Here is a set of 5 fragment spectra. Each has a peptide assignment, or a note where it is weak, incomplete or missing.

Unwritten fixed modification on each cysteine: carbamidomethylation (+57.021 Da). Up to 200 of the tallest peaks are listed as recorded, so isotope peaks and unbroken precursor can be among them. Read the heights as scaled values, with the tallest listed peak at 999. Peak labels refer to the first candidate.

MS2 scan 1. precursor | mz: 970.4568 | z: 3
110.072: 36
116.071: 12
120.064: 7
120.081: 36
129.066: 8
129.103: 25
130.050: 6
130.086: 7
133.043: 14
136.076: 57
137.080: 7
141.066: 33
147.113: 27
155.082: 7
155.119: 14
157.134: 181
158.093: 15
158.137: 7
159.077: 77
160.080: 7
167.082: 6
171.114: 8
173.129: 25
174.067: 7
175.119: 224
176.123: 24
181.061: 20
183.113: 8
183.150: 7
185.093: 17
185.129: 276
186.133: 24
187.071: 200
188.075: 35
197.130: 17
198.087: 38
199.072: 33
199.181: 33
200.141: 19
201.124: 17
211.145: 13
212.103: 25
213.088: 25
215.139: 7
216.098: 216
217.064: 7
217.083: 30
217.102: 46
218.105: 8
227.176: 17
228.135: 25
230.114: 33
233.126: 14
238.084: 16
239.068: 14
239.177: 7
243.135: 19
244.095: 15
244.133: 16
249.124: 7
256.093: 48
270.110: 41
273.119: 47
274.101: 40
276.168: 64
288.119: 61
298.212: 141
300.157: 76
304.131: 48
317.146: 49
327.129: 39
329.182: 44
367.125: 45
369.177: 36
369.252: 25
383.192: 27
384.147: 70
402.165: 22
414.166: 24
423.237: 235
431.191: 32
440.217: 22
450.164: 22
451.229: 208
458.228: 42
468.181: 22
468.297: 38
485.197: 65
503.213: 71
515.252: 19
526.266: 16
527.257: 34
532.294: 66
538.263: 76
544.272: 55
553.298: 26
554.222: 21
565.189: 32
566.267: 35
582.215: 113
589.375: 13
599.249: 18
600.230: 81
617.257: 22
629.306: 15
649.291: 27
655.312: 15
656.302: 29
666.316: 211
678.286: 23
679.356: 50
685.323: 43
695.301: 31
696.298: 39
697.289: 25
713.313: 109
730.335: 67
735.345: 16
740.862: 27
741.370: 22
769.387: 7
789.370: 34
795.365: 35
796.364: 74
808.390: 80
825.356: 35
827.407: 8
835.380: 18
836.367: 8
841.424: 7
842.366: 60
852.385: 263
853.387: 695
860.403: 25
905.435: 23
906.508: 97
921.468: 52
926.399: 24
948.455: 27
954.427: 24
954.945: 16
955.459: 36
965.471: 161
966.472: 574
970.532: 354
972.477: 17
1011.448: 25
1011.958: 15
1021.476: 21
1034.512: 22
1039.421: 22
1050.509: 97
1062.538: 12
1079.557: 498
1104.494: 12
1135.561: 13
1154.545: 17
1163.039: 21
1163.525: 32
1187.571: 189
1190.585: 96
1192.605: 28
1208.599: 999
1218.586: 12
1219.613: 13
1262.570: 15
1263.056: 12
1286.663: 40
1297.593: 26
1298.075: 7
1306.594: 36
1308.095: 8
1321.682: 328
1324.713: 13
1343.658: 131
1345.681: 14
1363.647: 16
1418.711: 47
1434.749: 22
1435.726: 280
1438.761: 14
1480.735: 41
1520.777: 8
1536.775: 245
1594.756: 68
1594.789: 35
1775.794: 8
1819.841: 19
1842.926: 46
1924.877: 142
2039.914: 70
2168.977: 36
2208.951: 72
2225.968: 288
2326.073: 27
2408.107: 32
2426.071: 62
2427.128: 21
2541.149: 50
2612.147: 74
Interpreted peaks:
m/z 175.119: y1 +R
m/z 451.229: y3 +FE
m/z 808.390: y6 +EID
m/z 921.468: y7 +I
m/z 1050.509: y8 +E
m/z 1187.571: y9 +H
m/z 1343.658: y11 +GV
m/z 1480.735: y12 +H
m/z 740.862: y12^2
m/z 1594.756: y13 +N
m/z 1924.877: y16 +SQD
m/z 2039.914: y17 +D
m/z 2168.977: y18 +E
m/z 2225.968: y19 +G
m/z 1163.039: y20^2 +V
m/z 2426.071: y21 +T
m/z 2612.147: y23 +AD
m/z 1306.594: y23^2
m/z 185.129: b2 +AL
m/z 298.212: b3 +I
m/z 369.252: b4 +A
m/z 158.093: y1-17
m/z 789.370: y13-17^2
m/z 1819.841: y15-18
m/z 954.427: y16-17^2
m/z 1011.448: y17-18^2
m/z 2208.951: y19-17
m/z 1104.494: y19-18^2
m/z 2408.107: y21-18
m/z 1298.075: y23-17^2
m/z 1297.593: b13-18
m/z 853.387: b17-17^2
m/z 2326.073: b22-18
m/z 157.134: a2
m/z 270.110: internal ADT-18
m/z 288.119: internal ADT
m/z 300.157: internal IAD
m/z 110.072: imm. H
m/z 120.081: imm. F
m/z 158.137: a2 iso1
m/z 176.123: y1 iso1
m/z 186.133: b2 iso1
m/z 741.370: y12^2 iso1
m/z 1011.958: y17-18^2 iso1
Match: ALIADTVGEDSQDNHGVHEIEIDFER, 98%
Chemical formula: C123H189N35O47; Precursor error: +0.4 ppm

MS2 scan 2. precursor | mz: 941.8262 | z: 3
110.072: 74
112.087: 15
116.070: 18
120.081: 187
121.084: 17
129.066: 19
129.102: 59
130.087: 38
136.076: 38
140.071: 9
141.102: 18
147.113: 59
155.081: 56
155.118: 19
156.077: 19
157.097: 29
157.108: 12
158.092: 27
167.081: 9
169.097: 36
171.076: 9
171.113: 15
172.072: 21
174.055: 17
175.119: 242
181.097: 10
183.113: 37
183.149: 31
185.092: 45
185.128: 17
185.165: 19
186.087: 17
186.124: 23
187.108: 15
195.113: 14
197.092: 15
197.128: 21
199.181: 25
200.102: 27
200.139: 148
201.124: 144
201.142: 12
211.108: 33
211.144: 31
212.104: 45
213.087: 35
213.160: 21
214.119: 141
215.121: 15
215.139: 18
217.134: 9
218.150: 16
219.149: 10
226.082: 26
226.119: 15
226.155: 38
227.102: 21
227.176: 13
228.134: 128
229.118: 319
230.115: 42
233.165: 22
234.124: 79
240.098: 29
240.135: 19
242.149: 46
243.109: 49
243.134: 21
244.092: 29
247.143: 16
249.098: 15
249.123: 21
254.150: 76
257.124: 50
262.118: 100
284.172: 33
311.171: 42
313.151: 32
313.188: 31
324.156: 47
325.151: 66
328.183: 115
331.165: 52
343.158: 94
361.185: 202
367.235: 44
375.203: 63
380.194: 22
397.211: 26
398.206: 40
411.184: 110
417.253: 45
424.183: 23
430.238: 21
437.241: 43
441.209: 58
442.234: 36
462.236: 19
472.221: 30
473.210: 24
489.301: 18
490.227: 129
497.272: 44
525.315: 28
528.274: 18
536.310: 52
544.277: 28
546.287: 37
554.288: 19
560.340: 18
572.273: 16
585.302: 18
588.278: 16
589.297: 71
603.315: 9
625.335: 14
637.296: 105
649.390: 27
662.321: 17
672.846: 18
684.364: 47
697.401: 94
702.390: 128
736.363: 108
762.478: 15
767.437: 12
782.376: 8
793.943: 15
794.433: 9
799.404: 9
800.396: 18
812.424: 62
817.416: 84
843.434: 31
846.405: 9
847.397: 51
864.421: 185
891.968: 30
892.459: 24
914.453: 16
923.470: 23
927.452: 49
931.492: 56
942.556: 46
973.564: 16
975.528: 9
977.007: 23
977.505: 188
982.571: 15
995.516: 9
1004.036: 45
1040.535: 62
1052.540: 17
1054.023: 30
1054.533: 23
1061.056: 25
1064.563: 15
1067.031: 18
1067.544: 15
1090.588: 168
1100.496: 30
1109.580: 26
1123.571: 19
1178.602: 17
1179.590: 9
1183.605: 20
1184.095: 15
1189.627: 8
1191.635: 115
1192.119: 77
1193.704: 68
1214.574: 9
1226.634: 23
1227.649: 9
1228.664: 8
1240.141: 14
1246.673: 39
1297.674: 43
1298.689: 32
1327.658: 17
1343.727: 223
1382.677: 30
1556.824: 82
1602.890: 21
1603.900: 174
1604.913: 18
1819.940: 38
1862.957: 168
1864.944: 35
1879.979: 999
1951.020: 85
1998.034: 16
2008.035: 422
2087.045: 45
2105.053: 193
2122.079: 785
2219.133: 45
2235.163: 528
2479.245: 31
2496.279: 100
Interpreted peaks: none
Match: unassigned

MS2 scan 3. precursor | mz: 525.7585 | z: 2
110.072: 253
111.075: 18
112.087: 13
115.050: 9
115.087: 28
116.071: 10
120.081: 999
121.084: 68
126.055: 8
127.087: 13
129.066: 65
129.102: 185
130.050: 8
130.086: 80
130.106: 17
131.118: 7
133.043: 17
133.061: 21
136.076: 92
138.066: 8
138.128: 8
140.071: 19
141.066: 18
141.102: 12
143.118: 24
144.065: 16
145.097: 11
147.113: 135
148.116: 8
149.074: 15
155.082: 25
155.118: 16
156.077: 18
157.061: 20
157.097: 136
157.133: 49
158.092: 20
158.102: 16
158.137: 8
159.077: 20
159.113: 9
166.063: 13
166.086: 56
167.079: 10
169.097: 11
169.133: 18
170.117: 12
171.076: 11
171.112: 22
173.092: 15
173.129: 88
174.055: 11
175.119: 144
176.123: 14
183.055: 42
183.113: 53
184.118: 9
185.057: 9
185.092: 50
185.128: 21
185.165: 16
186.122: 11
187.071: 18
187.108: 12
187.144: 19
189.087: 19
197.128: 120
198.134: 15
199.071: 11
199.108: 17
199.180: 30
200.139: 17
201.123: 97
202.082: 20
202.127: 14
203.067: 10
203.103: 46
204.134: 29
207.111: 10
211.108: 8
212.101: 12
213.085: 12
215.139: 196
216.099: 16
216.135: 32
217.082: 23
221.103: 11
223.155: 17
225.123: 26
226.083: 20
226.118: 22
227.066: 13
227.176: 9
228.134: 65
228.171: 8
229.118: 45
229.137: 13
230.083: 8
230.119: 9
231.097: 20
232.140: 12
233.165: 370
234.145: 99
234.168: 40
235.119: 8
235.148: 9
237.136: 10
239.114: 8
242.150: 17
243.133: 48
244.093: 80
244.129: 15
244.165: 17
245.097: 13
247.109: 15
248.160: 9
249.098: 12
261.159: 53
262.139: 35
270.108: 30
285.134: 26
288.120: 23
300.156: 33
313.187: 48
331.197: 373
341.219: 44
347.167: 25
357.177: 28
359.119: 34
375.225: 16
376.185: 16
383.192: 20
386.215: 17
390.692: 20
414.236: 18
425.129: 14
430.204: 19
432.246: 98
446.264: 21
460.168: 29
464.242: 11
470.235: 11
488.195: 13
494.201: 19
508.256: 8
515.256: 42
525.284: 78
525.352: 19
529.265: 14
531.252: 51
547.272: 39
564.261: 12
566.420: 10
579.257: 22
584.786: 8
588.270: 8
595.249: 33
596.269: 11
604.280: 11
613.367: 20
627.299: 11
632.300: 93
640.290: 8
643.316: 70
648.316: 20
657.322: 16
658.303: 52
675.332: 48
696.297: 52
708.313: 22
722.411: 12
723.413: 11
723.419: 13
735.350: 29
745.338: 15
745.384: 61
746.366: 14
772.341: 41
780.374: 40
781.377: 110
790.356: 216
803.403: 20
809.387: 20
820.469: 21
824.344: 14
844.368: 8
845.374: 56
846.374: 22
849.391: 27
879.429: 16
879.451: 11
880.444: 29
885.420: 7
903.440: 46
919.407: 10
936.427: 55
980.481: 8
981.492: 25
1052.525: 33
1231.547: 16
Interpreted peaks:
m/z 147.113: y1 +K
m/z 234.145: y2 +S
m/z 331.197: y3 +P
m/z 432.246: y4 +T
m/z 547.272: y5 +D
m/z 675.332: y6 +Q
m/z 790.356: y7 +D
m/z 903.440: y8 +L
m/z 261.159: b2 +FL
m/z 376.185: b3 +D
m/z 129.102: y1-18
m/z 130.086: y1-17
m/z 216.135: y2-18
m/z 313.187: y3-18
m/z 414.236: y4-18
m/z 529.265: y5-18
m/z 657.322: y6-18
m/z 658.303: y6-17
m/z 772.341: y7-18
m/z 233.165: a2
m/z 157.097: internal PS-28
m/z 171.112: internal TP-28
m/z 185.092: internal PS
m/z 189.087: internal DT-28
m/z 199.071: internal DT-18
m/z 199.108: internal TP
m/z 201.123: internal LD-28
m/z 216.099: internal DQ-28
m/z 217.082: internal DT
m/z 229.118: internal LD
m/z 244.093: internal DQ
m/z 357.177: internal LDQ
m/z 359.119: internal DQD
m/z 460.168: internal DQDT
m/z 120.081: imm. F
m/z 121.084: imm. F iso1
m/z 130.106: y1-18 iso1
m/z 148.116: y1 iso1
m/z 158.102: internal PS-28 iso1
m/z 202.127: internal LD-28 iso1
m/z 230.119: internal LD iso1
m/z 234.168: a2 iso1
m/z 235.148: y2 iso1
m/z 245.097: internal DQ iso1
Match: FLDQDTPSK, 99%
Chemical formula: C46H71N11O17; Precursor error: -0.5 ppm; Taxon: Spodoptera frugiperda

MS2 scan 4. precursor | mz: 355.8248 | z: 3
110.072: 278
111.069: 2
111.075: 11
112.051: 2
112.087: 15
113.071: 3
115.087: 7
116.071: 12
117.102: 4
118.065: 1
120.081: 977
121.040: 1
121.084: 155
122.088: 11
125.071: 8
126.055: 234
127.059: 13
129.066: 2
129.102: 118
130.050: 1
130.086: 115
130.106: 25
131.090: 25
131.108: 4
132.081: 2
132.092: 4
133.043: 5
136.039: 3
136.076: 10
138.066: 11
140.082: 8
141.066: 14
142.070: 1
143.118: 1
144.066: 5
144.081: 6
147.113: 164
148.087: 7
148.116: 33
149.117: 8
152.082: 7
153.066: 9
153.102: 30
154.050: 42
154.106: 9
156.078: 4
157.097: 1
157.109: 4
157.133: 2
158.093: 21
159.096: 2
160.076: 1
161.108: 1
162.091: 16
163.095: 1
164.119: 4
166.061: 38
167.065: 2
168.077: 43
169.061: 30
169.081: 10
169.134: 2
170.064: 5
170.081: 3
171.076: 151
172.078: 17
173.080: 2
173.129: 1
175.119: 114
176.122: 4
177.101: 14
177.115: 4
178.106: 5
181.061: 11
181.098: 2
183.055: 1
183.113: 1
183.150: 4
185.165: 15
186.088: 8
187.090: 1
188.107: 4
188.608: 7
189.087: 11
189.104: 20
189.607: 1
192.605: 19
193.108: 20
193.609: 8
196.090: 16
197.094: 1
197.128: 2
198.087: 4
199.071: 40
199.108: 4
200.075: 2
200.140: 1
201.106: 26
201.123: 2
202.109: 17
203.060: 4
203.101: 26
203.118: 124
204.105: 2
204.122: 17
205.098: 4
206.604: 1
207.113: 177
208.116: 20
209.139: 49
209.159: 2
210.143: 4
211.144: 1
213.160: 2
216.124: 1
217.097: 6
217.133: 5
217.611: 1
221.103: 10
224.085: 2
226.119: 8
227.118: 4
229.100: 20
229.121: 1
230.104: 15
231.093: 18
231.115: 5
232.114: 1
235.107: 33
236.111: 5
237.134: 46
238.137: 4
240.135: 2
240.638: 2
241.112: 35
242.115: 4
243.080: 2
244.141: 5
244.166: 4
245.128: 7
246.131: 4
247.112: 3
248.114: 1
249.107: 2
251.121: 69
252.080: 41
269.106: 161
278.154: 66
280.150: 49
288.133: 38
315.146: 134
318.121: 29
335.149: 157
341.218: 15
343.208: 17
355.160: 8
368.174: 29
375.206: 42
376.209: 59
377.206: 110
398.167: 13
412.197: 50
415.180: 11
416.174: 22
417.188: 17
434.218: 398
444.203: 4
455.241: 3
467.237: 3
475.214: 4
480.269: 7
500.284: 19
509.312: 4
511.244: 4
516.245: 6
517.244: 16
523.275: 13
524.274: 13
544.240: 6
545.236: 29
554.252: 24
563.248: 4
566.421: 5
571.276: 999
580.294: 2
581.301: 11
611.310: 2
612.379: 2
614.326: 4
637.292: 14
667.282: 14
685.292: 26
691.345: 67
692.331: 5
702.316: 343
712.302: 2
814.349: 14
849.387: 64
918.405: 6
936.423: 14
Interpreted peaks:
m/z 175.119: y1 +R
m/z 335.149: y2 +C
m/z 168.077: y2^2
m/z 434.218: y3 +V
m/z 217.611: y3^2
m/z 571.276: y4 +H
m/z 702.316: y5 +M
m/z 849.387: y6 +F
m/z 936.423: y7 +S
m/z 157.109: y1-18
m/z 158.093: y1-17
m/z 318.121: y2-17
m/z 417.188: y3-17
m/z 554.252: y4-17
m/z 685.292: y5-17
m/z 918.405: y7-18
m/z 199.071: b2-18
m/z 189.087: a2
m/z 207.113: internal SF-28
m/z 209.139: internal HV-28
m/z 217.097: internal SF-18
m/z 235.107: internal SF
m/z 237.134: internal HV
m/z 241.112: internal MH-28
m/z 269.106: internal MH
m/z 368.174: internal MHV
m/z 416.174: internal FMH
m/z 110.072: imm. H
m/z 112.087: imm. R-17
m/z 120.081: imm. F
m/z 133.043: imm. C(cam)
m/z 111.075: imm. H iso1
m/z 121.084: imm. F iso1
m/z 122.088: imm. F iso2
m/z 159.096: y1-17 iso1
m/z 176.122: y1 iso1
m/z 200.075: b2-18 iso1
m/z 208.116: internal SF-28 iso1
m/z 210.143: internal HV-28 iso1
m/z 211.144: internal HV-28 iso2
m/z 236.111: internal SF iso1
m/z 238.137: internal HV iso1
m/z 242.115: internal MH-28 iso1
Match: ESFMHVCR, 99%
Chemical formula: C44H68N14O13S2; Precursor error: -0.6 ppm; Taxon: Spodoptera frugiperda

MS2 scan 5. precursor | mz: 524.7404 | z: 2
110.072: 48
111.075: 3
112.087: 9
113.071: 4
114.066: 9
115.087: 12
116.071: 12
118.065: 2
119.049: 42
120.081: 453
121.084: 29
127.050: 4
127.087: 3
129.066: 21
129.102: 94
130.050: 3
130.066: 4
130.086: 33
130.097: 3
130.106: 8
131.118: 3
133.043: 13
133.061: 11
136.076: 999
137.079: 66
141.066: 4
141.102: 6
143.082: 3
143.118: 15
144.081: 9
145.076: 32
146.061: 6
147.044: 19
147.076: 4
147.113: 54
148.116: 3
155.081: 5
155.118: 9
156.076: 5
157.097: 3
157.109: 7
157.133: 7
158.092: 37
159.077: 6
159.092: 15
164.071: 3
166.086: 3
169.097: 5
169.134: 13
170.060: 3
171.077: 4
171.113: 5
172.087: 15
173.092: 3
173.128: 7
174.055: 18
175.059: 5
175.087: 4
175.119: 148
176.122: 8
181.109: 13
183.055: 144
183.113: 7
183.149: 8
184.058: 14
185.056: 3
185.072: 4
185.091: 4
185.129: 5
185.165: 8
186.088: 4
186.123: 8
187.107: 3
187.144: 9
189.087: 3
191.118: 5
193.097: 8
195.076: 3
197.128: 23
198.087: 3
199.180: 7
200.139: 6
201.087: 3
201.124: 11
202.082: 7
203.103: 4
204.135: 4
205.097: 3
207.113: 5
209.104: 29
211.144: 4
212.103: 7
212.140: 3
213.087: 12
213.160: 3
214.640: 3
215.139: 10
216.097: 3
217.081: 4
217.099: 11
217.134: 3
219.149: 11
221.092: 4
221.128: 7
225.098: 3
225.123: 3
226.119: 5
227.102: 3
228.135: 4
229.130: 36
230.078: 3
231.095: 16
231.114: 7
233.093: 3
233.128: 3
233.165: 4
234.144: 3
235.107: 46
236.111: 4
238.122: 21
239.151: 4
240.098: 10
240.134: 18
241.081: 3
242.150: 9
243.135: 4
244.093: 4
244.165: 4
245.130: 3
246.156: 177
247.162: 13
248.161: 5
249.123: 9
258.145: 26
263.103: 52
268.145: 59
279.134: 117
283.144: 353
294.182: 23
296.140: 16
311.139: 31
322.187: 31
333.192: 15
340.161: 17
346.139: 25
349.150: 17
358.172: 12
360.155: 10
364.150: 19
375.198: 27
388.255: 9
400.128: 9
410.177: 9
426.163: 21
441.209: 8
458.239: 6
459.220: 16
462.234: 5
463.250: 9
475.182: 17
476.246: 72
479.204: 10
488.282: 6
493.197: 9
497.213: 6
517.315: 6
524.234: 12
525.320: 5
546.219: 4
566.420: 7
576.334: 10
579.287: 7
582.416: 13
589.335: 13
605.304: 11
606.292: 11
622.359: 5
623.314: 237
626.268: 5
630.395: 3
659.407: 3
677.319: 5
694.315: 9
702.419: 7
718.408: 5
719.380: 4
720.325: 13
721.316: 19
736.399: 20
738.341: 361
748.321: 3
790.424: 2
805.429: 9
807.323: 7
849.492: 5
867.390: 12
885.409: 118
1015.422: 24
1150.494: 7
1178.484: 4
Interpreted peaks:
m/z 175.119: y1 +R
m/z 246.156: y2 +A
m/z 375.198: y3 +E
m/z 476.246: y4 +T
m/z 623.314: y5 +F
m/z 738.341: y6 +D
m/z 885.409: y7 +F
m/z 311.139: b2 +YF
m/z 426.163: b3 +D
m/z 157.109: y1-18
m/z 158.092: y1-17
m/z 229.130: y2-17
m/z 358.172: y3-17
m/z 458.239: y4-18
m/z 459.220: y4-17
m/z 605.304: y5-18
m/z 606.292: y5-17
m/z 720.325: y6-18
m/z 721.316: y6-17
m/z 283.144: a2
m/z 173.092: internal EA-28
m/z 201.087: internal EA
m/z 221.128: internal FT-28
m/z 231.114: internal FT-18
m/z 235.107: internal FD-28
m/z 249.123: internal FT
m/z 263.103: internal FD
m/z 346.139: internal DFT-18
m/z 364.150: internal DFT
m/z 112.087: imm. R-17
m/z 120.081: imm. F
m/z 136.076: imm. Y
m/z 121.084: imm. F iso1
m/z 137.079: imm. Y iso1
m/z 176.122: y1 iso1
m/z 236.111: internal FD-28 iso1
m/z 247.162: y2 iso1
Match: YFDFTEAR, 98%
Chemical formula: C49H65N11O15; Precursor error: +0.1 ppm

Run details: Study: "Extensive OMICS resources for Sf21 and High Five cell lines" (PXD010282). The study covers Spodoptera frugiperda and Trichoplusia ni. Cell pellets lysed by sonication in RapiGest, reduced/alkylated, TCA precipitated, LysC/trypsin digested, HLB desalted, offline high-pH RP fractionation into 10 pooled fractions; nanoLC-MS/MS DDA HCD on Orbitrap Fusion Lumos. Digested with trypsin. The peak lists were processed by MaxQuant, which moves fragments of known charge to their 1+ m/z.